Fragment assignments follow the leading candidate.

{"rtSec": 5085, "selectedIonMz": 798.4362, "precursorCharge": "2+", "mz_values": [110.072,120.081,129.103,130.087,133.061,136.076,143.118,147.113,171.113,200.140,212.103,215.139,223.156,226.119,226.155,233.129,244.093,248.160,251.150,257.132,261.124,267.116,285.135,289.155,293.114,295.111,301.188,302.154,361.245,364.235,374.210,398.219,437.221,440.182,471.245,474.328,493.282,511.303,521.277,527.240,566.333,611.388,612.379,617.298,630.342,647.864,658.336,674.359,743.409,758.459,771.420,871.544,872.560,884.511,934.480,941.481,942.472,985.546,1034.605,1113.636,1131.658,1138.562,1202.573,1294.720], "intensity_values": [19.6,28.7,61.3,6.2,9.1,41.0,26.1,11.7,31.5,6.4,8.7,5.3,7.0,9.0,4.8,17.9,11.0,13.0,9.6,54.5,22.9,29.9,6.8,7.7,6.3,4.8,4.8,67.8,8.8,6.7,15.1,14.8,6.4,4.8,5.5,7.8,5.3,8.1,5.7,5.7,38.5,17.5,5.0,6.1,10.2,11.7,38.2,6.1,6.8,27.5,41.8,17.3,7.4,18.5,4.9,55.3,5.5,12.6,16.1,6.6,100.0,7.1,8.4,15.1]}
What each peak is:
m/z 147.113: y1 +K
m/z 248.160: y2 +T
m/z 361.245: y3 +L
m/z 474.328: y4 +I
m/z 611.388: y5 +H
m/z 758.459: y6 +F
m/z 871.544: y7 +I
m/z 1034.605: y8 +Y
m/z 1131.658: y9 +P
m/z 566.333: y9++
m/z 1294.720: y10 +Y
m/z 647.864: y10++
m/z 171.113: b2 +GL
m/z 302.154: b3 +M
m/z 129.103: y1-H2O
m/z 130.087: y1-NH3
m/z 143.118: a2
m/z 215.139: internal LT
m/z 223.156: internal HI-CO
m/z 233.129: internal YP-CO
m/z 251.150: internal HI
m/z 261.124: internal YP
m/z 267.116: internal MY-CO
m/z 285.135: internal FH
m/z 295.111: internal MY
m/z 364.235: internal HIL
m/z 374.210: internal PYI
m/z 398.219: internal IFH
m/z 511.303: internal IFHI
m/z 521.277: internal PYIF
m/z 658.336: internal PYIFH
m/z 771.420: internal PYIFHI
m/z 110.072: H immonium
m/z 120.081: F immonium
m/z 136.076: Y immonium
Suggested sequence: GLMYPYIFHILTK
Certainty: 0.99
Formula: C79H118N16O17S | Calculated monoisotopic mass: 1594.8582 Da | Precursor error: -0.2 ppm | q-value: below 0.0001 | Precursor neutral mass: 1594.858 Da | Stretches of unproven order: G1-L2

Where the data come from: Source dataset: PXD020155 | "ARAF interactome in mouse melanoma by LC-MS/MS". Organism: Mus musculus. The sample: strain: NRAS-mutated mouse melanoma cells; material: cultured melanoma cells; medium: HAM F-12 with 10% fetal bovine serum; extract: anti-ARAF immunoprecipitation, on-bead tryptic digest. Proteins were subjected to digestion with trypsin. Acquisition: HCD on Q Exactive HF-X.